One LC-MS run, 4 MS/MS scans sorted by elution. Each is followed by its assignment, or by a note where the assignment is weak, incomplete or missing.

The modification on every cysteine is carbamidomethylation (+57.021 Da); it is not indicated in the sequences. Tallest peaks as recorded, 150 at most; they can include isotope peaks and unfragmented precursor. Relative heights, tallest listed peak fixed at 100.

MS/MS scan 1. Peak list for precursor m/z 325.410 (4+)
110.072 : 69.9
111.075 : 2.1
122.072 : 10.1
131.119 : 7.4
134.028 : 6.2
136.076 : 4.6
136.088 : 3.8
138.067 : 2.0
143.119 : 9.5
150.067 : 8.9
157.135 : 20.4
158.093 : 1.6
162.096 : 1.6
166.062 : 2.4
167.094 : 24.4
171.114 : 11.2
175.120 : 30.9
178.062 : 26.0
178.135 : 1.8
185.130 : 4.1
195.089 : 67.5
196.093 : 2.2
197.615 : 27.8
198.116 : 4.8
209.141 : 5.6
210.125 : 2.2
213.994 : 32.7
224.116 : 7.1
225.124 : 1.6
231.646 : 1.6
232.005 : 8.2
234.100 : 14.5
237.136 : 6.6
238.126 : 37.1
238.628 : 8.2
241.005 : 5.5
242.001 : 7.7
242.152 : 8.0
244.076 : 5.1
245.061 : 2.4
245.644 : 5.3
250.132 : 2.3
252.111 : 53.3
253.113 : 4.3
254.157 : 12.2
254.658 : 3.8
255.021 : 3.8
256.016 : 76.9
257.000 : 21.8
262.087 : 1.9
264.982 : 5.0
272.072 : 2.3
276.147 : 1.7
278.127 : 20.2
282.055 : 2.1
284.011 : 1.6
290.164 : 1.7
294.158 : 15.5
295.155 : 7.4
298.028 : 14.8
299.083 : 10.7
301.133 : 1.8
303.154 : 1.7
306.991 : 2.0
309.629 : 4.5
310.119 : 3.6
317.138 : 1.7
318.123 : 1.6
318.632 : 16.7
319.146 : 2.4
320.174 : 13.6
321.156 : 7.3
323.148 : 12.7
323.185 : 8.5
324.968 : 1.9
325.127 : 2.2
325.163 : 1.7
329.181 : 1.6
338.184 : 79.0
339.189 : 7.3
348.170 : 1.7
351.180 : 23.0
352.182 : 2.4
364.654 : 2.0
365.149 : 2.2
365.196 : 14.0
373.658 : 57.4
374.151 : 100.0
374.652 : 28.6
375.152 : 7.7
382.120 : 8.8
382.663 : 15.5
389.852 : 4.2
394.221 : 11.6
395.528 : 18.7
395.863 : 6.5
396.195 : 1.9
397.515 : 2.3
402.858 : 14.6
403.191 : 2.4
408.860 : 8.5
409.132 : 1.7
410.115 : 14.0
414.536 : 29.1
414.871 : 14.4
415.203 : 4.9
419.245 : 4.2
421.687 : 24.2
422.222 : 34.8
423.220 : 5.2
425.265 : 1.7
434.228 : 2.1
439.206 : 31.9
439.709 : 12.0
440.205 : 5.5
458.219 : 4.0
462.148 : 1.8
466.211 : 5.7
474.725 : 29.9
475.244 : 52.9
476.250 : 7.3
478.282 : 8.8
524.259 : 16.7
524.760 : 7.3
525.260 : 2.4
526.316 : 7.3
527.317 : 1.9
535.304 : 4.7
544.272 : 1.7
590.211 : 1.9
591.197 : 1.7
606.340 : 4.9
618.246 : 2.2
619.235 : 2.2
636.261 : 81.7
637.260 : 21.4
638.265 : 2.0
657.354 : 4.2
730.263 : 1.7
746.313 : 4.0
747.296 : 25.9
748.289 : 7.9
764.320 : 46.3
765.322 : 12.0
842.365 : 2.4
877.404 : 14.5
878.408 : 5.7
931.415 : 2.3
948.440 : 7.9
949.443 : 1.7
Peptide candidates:
* GGHVALQ(deam)CHYR	secure, 99%
Peaks accounted for: Imm-H at 110.072; Imm-H isotope at 111.075; Imm-Y at 136.076; internal VA-CO at 143.119; internal AL-CO at 157.135; y1-NH3 at 158.093; internal GH-CO at 167.094; internal VA at 171.114; y1 at 175.120; internal AL at 185.130; internal GH at 195.089; internal GH isotope at 196.093; internal HV-CO at 209.141; a3 at 224.116; b3-H2O at 234.100; internal HV at 237.136; y3 2+ at 238.126; y3 2+ isotope at 238.628; b3 at 252.111; b3 isotope at 253.113; internal GHV at 294.158; internal HY at 301.133; y4-NH3 2+ at 309.629; y2-H2O at 320.174; parent-NH3 4+ at 321.156; a4 at 323.185; y2 at 338.184; y2 isotope at 339.189; b4 at 351.180; b4 isotope at 352.182; internal GHVA at 365.196; y5-NH3 2+ at 374.151; y5-NH3 2+ isotope at 374.652; y5-NH3 2+ 2nd isotope at 375.152; y5 2+ at 382.663; a5 at 394.221; y9 3+ at 395.528; y9 3+ isotope at 395.863; y9 3+ 2nd isotope at 396.195; y10 3+ at 414.536; y10 3+ isotope at 414.871; y10 3+ 2nd isotope at 415.203; b5 at 422.222; y6 2+ at 439.206; y6 2+ isotope at 439.709; y3-NH3 at 458.219; y7-NH3 2+ at 466.211; y7 2+ at 474.725; y3 at 475.244; y3 isotope at 476.250; y8 2+ at 524.259; y8 2+ isotope at 524.760; y8 2+ 2nd isotope at 525.260; b6 at 535.304; y4-NH3 at 618.246; y5-NH3 at 747.296; y5 at 764.320; y5 isotope at 765.322; y6 at 877.404; y6 isotope at 878.408; y7-NH3 at 931.415; y7 at 948.440; y7 isotope at 949.443

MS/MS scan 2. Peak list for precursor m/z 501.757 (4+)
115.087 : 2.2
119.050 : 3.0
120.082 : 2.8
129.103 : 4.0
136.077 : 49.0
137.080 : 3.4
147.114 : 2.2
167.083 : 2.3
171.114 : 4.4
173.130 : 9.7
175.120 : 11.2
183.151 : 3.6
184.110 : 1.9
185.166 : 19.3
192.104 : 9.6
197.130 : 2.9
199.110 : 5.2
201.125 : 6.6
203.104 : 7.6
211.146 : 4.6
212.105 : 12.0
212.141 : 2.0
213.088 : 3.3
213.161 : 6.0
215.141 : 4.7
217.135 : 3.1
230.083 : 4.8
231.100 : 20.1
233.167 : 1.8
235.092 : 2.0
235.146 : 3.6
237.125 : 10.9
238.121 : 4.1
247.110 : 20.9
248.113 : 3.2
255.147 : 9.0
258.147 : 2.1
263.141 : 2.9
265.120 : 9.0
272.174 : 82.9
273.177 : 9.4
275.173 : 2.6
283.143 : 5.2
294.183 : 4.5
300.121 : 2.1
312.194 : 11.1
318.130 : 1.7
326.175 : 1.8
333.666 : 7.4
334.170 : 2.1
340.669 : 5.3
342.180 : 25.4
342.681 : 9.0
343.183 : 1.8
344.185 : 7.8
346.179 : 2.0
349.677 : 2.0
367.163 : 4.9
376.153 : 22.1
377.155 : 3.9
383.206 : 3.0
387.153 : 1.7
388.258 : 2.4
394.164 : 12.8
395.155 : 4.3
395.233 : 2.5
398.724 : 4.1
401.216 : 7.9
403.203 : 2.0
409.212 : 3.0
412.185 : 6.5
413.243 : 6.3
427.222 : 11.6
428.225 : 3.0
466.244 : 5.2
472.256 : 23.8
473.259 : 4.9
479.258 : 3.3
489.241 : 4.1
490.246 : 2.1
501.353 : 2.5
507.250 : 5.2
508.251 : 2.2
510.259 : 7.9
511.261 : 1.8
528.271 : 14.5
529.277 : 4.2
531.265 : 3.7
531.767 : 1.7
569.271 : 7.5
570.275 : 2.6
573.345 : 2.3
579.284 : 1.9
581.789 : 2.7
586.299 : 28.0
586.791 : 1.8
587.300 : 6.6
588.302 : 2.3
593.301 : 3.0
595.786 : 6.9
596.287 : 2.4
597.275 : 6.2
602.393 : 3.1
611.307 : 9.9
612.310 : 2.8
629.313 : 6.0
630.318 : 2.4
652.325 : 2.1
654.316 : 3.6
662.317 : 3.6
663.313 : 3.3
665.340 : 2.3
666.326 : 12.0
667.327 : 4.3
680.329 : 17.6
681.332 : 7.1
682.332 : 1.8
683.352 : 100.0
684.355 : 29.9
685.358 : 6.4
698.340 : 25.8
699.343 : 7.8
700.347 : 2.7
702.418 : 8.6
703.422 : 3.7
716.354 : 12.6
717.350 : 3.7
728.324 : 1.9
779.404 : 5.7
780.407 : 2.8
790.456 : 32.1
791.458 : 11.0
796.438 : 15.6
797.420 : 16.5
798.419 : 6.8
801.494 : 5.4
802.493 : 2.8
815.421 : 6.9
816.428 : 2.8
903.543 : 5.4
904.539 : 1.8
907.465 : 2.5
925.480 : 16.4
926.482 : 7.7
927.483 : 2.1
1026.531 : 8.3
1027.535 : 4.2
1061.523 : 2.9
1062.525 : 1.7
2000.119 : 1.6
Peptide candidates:
* TPLTDTSVYTELPNAEPR	secure, 98%
Peaks accounted for: Imm-Y at 136.077; Imm-Y isotope at 137.080; a2 at 171.114; y1 at 175.120; internal PL-CO at 183.151; internal PN-CO at 184.110; internal LT-H2O at 197.130; b2 at 199.110; internal TE-CO at 203.104; internal PL at 211.146; internal PN at 212.105; internal TE-H2O at 213.088; internal LT at 215.141; internal TE at 231.100; internal VY-CO at 235.146; internal YT-CO at 237.125; internal YT-H2O at 247.110; internal YT-H2O isotope at 248.113; y2-NH3 at 255.147; internal VY at 263.141; internal YT at 265.120; y2 at 272.174; y2 isotope at 273.177; internal PNA at 283.143; b3-H2O at 294.183; internal TDT-H2O at 300.121; b3 at 312.194; internal TDT at 318.130; internal TEL-H2O at 326.175; y6-NH3 2+ at 333.666; y6-NH3 2+ isotope at 334.170; y6 2+ at 342.180; y6 2+ isotope at 342.681; y6 2+ 2nd isotope at 343.183; internal TEL at 344.185; internal YTE-H2O at 376.153; internal YTE-H2O isotope at 377.155; y3-H2O at 383.206; internal YTE at 394.164; b4-H2O at 395.233; y7 2+ at 398.724; y3 at 401.216; internal PNAE at 412.185; b4 at 413.243; internal PLTD at 427.222; internal PLTD isotope at 428.225; y4 at 472.256; y4 isotope at 473.259; internal YTEL at 507.250; internal YTEL isotope at 508.251; b5-H2O at 510.259; b5-H2O isotope at 511.261; b5 at 528.271; b5 isotope at 529.277; y5-NH3 at 569.271; y5-NH3 isotope at 570.275; y5 at 586.299; y10-NH3 2+ at 586.791; y5 isotope at 587.300; y5 2nd isotope at 588.302; b6-H2O at 611.307; b6-H2O isotope at 612.310; b6 at 629.313; b6 isotope at 630.318; y6-H2O at 665.340; y6-NH3 at 666.326; y6-NH3 isotope at 667.327; y6 at 683.352; y6 isotope at 684.355; y6 2nd isotope at 685.358; b7-H2O at 698.340; b7-H2O isotope at 699.343; b7-H2O 2nd isotope at 700.347; b7 at 716.354; y7-NH3 at 779.404; y7-NH3 isotope at 780.407; y7 at 796.438; b8 at 815.421; b8 isotope at 816.428; y8-H2O at 907.465; y8 at 925.480; y8 isotope at 926.482; y8 2nd isotope at 927.483; y9 at 1026.531; y9 isotope at 1027.535; b10-H2O at 1061.523; b10-H2O isotope at 1062.525

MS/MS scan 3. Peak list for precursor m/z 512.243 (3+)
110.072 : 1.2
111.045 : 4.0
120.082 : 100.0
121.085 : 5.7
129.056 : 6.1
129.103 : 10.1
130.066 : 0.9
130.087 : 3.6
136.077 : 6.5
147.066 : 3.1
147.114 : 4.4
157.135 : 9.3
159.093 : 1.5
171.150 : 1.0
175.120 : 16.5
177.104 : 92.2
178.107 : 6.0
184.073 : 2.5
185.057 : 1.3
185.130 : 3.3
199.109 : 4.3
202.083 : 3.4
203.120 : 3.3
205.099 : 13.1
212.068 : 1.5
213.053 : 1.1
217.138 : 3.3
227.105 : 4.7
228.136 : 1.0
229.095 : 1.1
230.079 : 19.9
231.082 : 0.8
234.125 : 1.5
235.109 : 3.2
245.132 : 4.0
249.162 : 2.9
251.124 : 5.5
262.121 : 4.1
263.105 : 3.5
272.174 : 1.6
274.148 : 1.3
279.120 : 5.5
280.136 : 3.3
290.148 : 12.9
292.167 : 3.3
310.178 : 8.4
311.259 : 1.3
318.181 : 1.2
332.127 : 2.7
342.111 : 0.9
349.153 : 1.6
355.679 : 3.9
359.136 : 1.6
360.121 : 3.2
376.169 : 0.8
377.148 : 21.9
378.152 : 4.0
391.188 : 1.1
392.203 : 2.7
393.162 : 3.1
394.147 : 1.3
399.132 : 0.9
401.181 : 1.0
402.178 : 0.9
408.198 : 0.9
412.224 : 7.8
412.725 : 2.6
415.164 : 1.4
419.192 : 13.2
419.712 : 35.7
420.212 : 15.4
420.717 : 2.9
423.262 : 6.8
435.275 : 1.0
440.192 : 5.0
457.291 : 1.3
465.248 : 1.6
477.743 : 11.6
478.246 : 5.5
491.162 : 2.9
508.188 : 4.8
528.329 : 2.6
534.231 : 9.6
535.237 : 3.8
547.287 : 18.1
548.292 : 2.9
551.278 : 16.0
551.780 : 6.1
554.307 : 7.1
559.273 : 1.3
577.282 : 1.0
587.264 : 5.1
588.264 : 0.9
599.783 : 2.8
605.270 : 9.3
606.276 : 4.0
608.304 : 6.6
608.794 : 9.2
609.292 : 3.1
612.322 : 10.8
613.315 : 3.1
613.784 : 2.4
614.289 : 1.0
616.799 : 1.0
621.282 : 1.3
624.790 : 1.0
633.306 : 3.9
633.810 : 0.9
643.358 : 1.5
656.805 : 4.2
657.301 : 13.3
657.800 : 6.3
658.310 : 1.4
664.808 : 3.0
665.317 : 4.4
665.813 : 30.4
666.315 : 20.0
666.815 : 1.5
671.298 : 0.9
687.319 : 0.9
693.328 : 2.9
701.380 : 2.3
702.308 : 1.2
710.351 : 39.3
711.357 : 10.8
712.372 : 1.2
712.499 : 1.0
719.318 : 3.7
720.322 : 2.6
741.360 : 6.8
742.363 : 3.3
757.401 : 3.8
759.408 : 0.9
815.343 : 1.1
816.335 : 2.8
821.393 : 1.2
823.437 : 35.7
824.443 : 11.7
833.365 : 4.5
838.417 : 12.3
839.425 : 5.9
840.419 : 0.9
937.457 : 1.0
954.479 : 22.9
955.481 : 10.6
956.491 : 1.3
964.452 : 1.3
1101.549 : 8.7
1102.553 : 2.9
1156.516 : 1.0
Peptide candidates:
* GFNN(deam)FMLYKEDR	favoured, 65%
* GFN(deam)NFMLYKEDR	outside chance, 35%
Too few site-determining ions to place the modification firmly.
Peaks accounted for under the best match: Imm-F at 120.082; Imm-F isotope at 121.085; Imm-Y at 136.077; y1 at 175.120; a2 at 177.104; a2 isotope at 178.107; internal NN(deam)-CO at 202.083; b2 at 205.099; internal ML-CO at 217.138; internal NN(deam) at 230.079; internal NN(deam) isotope at 231.082; internal FN-CO at 234.125; internal N(deam)F-CO at 235.109; internal ML at 245.132; internal FM-CO at 251.124; internal FN at 262.121; internal N(deam)F at 263.105; y4 2+ at 274.148; internal FM at 279.120; y2 at 290.148; internal YK at 292.167; y5 2+ at 355.679; internal FNN(deam) at 377.148; internal FNN(deam) isotope at 378.152; internal FML at 392.203; internal N(deam)FM at 394.147; y3-H2O at 401.181; internal MLY at 408.198; y6 2+ at 412.224; y6 2+ isotope at 412.725; y3 at 419.192; y7 2+ at 477.743; y7 2+ isotope at 478.246; internal NN(deam)FM at 508.188; y4 at 547.287; y4 isotope at 548.292; y8 2+ at 551.278; y8 2+ isotope at 551.780; y9-H2O 2+ at 599.783; y9 2+ at 608.794; y9 2+ isotope at 609.292; y10-H2O 2+ at 656.805; y10-NH3 2+ at 657.301; y10-NH3 2+ isotope at 657.800; y10 2+ at 665.813; y10 2+ isotope at 666.315; y10 2+ 2nd isotope at 666.815; y5-NH3 at 693.328; y5 at 710.351; y5 isotope at 711.357; y6 at 823.437; y6 isotope at 824.443; y7-NH3 at 937.457; y7 at 954.479; y7 isotope at 955.481; y7 2nd isotope at 956.491; y8 at 1101.549; y8 isotope at 1102.553

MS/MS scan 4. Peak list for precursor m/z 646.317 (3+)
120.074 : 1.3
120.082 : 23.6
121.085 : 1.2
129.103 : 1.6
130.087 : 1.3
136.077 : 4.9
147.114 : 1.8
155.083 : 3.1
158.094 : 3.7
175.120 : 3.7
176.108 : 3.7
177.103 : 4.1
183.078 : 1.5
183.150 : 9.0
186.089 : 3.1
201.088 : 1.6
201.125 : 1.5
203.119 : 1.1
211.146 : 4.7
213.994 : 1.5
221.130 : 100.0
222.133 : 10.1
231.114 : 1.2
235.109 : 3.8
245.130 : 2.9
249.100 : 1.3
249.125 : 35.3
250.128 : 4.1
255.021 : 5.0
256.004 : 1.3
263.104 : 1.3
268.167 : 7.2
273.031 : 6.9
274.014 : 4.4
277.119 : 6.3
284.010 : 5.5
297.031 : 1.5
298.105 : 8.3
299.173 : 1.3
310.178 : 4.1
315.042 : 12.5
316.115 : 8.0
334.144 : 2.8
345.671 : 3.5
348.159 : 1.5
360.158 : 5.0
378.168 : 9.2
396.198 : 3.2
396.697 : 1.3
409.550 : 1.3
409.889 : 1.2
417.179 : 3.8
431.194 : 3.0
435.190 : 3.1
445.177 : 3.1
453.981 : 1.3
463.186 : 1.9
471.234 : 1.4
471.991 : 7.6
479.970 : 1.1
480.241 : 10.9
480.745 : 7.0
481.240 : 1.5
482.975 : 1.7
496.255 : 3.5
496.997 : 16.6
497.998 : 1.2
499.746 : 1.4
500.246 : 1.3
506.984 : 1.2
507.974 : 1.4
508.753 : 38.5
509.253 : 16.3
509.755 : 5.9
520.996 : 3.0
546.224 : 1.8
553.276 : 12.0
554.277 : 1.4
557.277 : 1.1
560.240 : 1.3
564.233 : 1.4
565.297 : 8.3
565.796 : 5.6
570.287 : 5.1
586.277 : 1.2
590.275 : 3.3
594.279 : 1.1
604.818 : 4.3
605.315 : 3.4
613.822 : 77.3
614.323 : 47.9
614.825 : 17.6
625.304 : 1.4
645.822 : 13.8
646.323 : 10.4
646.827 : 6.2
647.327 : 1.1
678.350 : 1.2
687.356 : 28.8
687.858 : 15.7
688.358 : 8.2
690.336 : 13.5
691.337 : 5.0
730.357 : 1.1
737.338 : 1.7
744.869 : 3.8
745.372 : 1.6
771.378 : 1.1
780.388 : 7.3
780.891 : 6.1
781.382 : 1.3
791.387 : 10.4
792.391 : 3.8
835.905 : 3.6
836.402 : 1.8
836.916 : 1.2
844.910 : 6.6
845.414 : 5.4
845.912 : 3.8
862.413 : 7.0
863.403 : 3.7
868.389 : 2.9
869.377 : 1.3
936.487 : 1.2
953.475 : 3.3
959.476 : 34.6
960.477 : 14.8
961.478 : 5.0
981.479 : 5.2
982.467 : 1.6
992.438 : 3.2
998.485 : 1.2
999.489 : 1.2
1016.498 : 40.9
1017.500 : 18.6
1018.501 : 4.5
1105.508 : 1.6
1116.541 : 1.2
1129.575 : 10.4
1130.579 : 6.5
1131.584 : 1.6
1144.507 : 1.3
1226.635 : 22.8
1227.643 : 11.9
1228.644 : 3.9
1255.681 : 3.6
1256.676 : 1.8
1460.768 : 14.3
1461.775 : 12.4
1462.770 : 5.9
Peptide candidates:
* TFQ(deam)ADFPLGPATHGGTYR	secure, 99%
Peaks accounted for: Imm-F at 120.082; Imm-F isotope at 121.085; Imm-Y at 136.077; internal GP at 155.083; y1-NH3 at 158.094; y1 at 175.120; internal PL-CO at 183.150; internal Q(deam)A at 201.088; internal PL at 211.146; a2 at 221.130; a2 isotope at 222.133; b2-H2O at 231.114; internal DF-CO at 235.109; internal FP at 245.130; b2 at 249.125; b2 isotope at 250.128; internal DF at 263.104; internal PLG at 268.167; internal FQ(deam) at 277.119; internal Q(deam)AD at 316.115; internal ADF at 334.144; y6 2+ at 345.671; internal FQ(deam)A at 348.159; b3-H2O at 360.158; b3 at 378.168; y7 2+ at 396.198; y7 2+ isotope at 396.697; b4-H2O at 431.194; internal FQ(deam)AD at 463.186; y9-H2O 2+ at 471.234; y9 2+ at 480.241; y9 2+ isotope at 480.745; y4 at 496.255; y10-H2O 2+ at 499.746; y10-H2O 2+ isotope at 500.246; y10 2+ at 508.753; y10 2+ isotope at 509.253; y10 2+ 2nd isotope at 509.755; b5-H2O at 546.224; y5 at 553.276; y5 isotope at 554.277; b5 at 564.233; y11 2+ at 565.297; y11 2+ isotope at 565.796; y12-H2O 2+ at 604.818; y12-H2O 2+ isotope at 605.315; y12 2+ at 613.822; y12 2+ isotope at 614.323; y12 2+ 2nd isotope at 614.825; y13-H2O 2+ at 678.350; y13 2+ at 687.356; y13 2+ isotope at 687.858; y13 2+ 2nd isotope at 688.358; y6 at 690.336; y6 isotope at 691.337; y14 2+ at 744.869; y14 2+ isotope at 745.372; y15-H2O 2+ at 771.378; y15 2+ at 780.388; y15 2+ isotope at 780.891; y7 at 791.387; y7 isotope at 792.391; y16-H2O 2+ at 835.905; y16-H2O 2+ isotope at 836.402; y16 2+ at 844.910; y16 2+ isotope at 845.414; y16 2+ 2nd isotope at 845.912; y9 at 959.476; y9 isotope at 960.477; y9 2nd isotope at 961.478; y10-H2O at 998.485; y10-H2O isotope at 999.489; y10 at 1016.498; y10 isotope at 1017.500; y10 2nd isotope at 1018.501; y11 at 1129.575; y11 isotope at 1130.579; y11 2nd isotope at 1131.584; y12 at 1226.635; y12 isotope at 1227.643; y12 2nd isotope at 1228.644

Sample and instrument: The sample was prepared from Homo sapiens. Proteins were proteolysed with trypsin. For these spectra the fragmentation method was HCD.